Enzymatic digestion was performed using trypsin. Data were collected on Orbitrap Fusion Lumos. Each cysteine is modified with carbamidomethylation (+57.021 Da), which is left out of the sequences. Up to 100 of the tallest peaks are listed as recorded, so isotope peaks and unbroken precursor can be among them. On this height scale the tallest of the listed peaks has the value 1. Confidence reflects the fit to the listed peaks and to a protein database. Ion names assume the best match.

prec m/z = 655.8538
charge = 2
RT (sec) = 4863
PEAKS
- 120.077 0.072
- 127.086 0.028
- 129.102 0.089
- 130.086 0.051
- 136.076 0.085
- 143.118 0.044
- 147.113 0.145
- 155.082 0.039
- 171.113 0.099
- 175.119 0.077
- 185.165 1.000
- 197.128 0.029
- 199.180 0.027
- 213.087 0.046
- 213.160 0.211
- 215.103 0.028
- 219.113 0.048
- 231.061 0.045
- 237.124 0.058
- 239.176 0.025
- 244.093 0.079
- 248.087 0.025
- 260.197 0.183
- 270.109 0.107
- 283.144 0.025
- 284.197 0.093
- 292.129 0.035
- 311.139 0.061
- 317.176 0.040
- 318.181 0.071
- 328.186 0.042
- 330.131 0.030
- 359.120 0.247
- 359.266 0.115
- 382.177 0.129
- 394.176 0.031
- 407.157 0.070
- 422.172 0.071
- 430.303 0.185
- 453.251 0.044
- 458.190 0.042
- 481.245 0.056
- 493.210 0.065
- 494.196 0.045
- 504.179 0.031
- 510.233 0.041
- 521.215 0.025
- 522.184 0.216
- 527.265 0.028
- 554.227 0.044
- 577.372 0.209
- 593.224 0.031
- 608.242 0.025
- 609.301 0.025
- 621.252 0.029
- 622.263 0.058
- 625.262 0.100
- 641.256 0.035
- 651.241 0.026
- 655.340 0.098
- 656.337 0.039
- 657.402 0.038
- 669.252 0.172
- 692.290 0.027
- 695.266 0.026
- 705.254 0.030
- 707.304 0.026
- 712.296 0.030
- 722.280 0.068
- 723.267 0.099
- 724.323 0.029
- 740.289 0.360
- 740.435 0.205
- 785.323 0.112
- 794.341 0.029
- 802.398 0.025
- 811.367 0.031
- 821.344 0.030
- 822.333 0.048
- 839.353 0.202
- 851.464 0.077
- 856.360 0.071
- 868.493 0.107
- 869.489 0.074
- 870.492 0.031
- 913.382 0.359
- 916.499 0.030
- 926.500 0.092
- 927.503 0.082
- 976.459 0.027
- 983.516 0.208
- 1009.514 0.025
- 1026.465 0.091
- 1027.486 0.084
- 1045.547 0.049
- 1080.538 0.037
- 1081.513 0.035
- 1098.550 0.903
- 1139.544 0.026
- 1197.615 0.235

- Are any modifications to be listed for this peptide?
  No, nothing to report.

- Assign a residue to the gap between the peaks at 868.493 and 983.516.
  With a residue mass of 115.027, aspartate (D) matches the gap of 115.023.

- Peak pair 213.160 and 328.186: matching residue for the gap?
  The gap amounts to 115.026; the matching residue is aspartate (D) at residue mass 115.027.

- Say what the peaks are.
  147.113  y1 +K
260.197  y2 +I
359.266  y3 +V
430.303  y4 +A
577.372  y5 +F
740.435  y6 +Y
868.493  y7 +Q
983.516  y8 +D
1098.550  y9 +D
1197.615  y10 +V
213.160  b2 +IV
328.186  b3 +D
129.102  y1-18
130.086  y1-17
851.464  y7-17
1080.538  y9-18
1081.513  y9-17
185.165  a2
143.118  int AV-28
171.113  int AV
215.103  int VD
219.113  int FA
231.061  int DD
244.093  int DQ
283.144  int YF-28
284.197  int AVI
292.129  int QY
311.139  int YF
318.181  int FAV
330.131  int VDD
359.120  int DDQ
382.177  int YFA
407.157  int DQY
458.190  int VDDQ
481.245  int YFAV
510.233  int QYFA
522.184  int DDQY
554.227  int DQYF
136.076  Imm-Y
869.489  y7 isotope
870.492  y7 2nd isotope

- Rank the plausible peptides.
  IVDDQYFAVIK
Probability correct: 0.99
Other possibilities: none in contention

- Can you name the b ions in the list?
  b2 and b3.